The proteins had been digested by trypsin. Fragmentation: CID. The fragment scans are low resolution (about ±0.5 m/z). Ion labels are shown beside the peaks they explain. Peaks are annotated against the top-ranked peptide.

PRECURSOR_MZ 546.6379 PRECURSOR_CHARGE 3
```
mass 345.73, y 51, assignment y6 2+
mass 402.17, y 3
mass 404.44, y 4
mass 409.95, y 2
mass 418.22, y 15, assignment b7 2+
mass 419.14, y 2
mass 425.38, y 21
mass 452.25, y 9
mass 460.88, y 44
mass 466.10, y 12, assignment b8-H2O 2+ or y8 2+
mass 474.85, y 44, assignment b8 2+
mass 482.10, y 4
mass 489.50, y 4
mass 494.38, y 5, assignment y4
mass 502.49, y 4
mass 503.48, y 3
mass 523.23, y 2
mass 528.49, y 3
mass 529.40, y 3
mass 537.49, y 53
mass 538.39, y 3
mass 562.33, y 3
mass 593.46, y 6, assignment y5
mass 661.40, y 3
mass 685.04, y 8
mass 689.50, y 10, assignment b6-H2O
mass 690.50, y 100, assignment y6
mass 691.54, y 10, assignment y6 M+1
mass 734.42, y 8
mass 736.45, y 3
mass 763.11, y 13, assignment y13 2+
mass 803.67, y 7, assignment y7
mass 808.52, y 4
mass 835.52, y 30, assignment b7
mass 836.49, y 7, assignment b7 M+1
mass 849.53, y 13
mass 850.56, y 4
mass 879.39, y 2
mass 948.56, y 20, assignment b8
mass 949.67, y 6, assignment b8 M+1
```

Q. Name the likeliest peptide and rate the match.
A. LGVNHWQIPVNQPK(+8)
Estimated probability: 0.99